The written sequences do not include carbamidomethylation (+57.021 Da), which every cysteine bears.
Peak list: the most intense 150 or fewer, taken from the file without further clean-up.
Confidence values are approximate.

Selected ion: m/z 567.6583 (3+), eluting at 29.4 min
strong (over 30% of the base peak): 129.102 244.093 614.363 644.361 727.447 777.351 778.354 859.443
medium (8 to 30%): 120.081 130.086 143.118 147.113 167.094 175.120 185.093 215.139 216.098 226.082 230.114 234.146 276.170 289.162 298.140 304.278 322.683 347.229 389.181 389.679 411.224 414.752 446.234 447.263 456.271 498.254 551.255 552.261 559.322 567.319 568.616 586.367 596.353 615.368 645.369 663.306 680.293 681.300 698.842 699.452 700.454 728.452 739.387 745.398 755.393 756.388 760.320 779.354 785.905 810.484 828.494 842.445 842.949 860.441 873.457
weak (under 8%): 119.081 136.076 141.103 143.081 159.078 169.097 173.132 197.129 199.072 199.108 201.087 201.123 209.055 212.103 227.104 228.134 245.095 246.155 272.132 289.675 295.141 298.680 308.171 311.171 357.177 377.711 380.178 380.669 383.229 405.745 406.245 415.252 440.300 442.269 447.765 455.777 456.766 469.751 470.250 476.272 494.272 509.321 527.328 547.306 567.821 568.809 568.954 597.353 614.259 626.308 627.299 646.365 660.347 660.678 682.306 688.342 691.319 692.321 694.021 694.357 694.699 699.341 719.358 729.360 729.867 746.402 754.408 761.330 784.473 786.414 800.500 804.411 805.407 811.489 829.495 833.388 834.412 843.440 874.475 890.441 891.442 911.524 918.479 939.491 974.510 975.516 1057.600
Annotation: {"147.113": "y1 +K", "234.146": "y2 +S", "347.229": "y3 +I", "476.272": "y4 +E", "547.306": "y5 +A", "644.361": "y6 +P", "322.683": "y6^2+", "974.510": "y9 +TTQ", "440.300": "b4", "527.328": "b5 +S", "614.363": "b6 +S", "727.447": "b7 +L", "828.494": "b8 +T", "414.752": "b8^2+", "1057.600": "b10 +TQ", "129.102": "y1-H2O", "130.086": "y1-NH3", "754.408": "y7-H2O", "755.393": "y7-NH3", "377.711": "y7-H2O^2+", "120.081": "b2-NH3^2+", "509.321": "b5-H2O", "596.353": "b6-H2O", "298.680": "b6-H2O^2+", "810.484": "b8-H2O", "405.745": "b8-H2O^2+", "911.524": "b9-H2O", "456.271": "b9-H2O^2+", "456.766": "b9-NH3^2+", "586.367": "a6", "699.452": "a7", "800.500": "a8", "298.140": "internal-PAE", "411.224": "internal-PAEI", "498.254": "internal-PAEIS", "406.245": "b8-H2O^2+ isotope", "415.252": "b8^2+ isotope", "597.353": "b6-H2O isotope", "615.368": "b6 isotope", "645.369": "y6 isotope", "700.454": "a7 isotope", "728.452": "b7 isotope", "811.489": "b8-H2O isotope", "829.495": "b8 isotope", "975.516": "y9 isotope"}
Proposed peptide: RVALSSLTTQPAEISK
ID confidence: 99%
Modifications: none | Formula: C73H129N21O25 | Mass error: +3.7 ppm | Explained intensity: 41% | Bond coverage: 11 of 15 | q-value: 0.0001 | Taxon: Toxoplasma gondii

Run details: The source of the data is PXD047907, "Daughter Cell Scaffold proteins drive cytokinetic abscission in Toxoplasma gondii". Organism(s): Toxoplasma gondii GT1. The study characterises Daughter Cell Scaffold proteins (DCS1, DCS2, PP2A-B2/DCS3) needed for cytokinetic abscission in Toxoplasma gondii tachyzoites. HA-tagged auxin-degradable strains and the parental Tir1 strain were used in anti-HA co-immunoprecipitations, with input and bound fractions analysed by mass spectrometry to find interacting partners. Protease for the digest: trypsin. Recorded on Q Exactive.